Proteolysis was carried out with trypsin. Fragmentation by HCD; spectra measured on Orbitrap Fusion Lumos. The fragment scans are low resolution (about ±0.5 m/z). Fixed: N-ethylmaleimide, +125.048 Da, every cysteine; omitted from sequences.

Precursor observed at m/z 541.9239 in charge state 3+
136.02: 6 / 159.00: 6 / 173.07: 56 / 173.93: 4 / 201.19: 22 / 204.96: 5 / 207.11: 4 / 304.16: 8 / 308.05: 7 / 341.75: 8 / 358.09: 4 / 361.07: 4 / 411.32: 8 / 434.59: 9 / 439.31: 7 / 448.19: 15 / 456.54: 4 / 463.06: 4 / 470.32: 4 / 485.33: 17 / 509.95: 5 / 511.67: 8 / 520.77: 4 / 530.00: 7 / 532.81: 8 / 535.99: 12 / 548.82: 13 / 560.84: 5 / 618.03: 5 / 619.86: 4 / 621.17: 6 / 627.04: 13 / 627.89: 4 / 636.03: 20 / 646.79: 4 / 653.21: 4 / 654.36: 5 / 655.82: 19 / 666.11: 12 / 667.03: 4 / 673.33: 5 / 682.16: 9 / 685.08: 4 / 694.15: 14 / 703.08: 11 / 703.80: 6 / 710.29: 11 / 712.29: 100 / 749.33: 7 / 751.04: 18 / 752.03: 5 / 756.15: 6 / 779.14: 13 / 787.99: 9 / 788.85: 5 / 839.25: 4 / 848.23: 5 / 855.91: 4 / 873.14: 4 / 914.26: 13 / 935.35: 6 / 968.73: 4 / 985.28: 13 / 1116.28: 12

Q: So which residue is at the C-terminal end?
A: R = arginine.

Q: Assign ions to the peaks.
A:
y2 +WR 361.07
y3 +S 448.19
y5 +ST 636.03
y6 +D 751.04
y7 +Y 914.26
y8 +A 985.28
y9 +M 1116.28
y10²⁺ +H 627.04
y11²⁺ +G 655.82
y12²⁺ +I 712.29
b2 +SI 201.19
b7 710.29
b8 +Y 873.14
b6-H2O 621.17
a2 173.07
p-H2O³⁺ 535.99
imm. Y 136.02
imm. W 159.00
y6+i 752.03

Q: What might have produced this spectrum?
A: SIIGHMAYDSTSWR - 99%

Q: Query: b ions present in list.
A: b2, b7 and b8.

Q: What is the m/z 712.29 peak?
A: That peak, m/z 712.29, is y12²⁺: the last 12 residues (IGHMAYDSTSWR), charge 2+.